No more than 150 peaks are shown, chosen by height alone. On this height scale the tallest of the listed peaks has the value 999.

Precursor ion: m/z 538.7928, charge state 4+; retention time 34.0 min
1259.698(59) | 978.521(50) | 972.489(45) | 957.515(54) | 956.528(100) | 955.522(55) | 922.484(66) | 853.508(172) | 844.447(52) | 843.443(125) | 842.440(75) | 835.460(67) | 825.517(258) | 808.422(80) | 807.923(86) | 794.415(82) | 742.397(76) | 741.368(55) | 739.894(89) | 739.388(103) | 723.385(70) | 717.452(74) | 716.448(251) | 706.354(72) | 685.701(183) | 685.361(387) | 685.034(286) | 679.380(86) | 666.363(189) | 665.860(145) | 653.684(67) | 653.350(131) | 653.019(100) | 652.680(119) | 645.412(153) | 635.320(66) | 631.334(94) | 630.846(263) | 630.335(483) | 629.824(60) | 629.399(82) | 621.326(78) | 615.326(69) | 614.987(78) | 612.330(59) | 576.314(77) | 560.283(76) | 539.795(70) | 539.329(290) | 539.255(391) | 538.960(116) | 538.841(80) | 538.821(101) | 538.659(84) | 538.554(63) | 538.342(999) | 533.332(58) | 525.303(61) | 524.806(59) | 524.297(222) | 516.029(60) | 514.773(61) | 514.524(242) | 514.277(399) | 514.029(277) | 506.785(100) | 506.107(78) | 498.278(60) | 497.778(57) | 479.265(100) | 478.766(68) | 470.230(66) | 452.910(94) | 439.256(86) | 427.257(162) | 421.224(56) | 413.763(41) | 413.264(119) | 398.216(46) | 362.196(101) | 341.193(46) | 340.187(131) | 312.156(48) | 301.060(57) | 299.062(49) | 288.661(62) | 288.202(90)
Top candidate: VPLEVHFAPDGHHALLMLR
Posterior probability: 0.99
Monoisotopic mass: 2151.1411 Da
Precursor error: +0.4 ppm
Matched intensity: 43%
Bond coverage: 13 of 18
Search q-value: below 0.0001
Order taken from the database: P9-D10, G11-H12, L15-M17, L18-R19
Peak identities:
- 288.202: y2
- 340.187: PLE internal
- 341.193: PLE internal isotope
- 427.257: y7 2+
- 439.256: b4
- 514.029: y18 4+
- 514.277: y18 4+ isotope
- 514.524: y18 4+ 2nd isotope
- 514.773: y18 4+ 3rd isotope
- 524.297: y9 2+
- 576.314: PLEVH internal
- 614.987: y16 3+
- 615.326: y16 3+ isotope
- 621.326: y11-H2O 2+
- 630.335: y11 2+
- 645.412: y5
- 652.680: y17 3+
- 653.019: y17 3+ isotope
- 653.350: y17 3+ 2nd isotope
- 653.684: y17 3+ 3rd isotope
- 665.860: y12 2+
- 666.363: y12 2+ isotope
- 685.034: y18 3+
- 716.448: y6
- 717.452: y6 isotope
- 723.385: PLEVHF internal
- 739.388: y13 2+
- 739.894: y13 2+ isotope
- 807.923: y14 2+
- 808.422: y14 2+ isotope
- 853.508: y7
- 978.521: y17 2+

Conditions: The sample was taken from Myxococcus xanthus. Sample details: material: cells; treatment: biotin 100 µM and cephalexin 35 µg/ml; time: 4 h; medium: 1% CTT liquid medium; extract: streptavidin enrichment of biotinylated proteins, on-bead tryptic digest. The protease here was trypsin. Mass spectrometer Orbitrap Exploris 480, fragmentation HCD.